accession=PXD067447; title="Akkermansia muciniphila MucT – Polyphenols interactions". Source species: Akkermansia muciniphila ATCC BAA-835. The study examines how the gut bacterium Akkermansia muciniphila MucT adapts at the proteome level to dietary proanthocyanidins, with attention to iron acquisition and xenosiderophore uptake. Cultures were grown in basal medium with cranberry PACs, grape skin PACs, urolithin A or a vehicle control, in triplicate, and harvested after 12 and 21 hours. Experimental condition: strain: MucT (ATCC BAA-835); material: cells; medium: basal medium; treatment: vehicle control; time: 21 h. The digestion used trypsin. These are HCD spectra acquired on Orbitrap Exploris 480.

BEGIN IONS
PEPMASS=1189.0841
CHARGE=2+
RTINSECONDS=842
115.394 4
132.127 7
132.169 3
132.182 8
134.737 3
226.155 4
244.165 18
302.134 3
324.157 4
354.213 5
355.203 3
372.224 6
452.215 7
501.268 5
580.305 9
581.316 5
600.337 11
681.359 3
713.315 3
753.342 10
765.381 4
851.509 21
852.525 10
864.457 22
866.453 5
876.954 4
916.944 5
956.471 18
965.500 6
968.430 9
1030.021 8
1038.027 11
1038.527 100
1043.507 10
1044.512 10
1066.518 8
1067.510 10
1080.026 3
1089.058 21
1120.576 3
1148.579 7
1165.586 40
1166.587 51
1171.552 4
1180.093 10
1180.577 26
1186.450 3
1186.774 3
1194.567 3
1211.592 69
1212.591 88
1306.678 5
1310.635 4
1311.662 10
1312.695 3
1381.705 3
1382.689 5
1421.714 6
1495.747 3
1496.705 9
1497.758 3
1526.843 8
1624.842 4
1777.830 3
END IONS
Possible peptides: no peptide assigned
Neutral mass: 2376.154 Da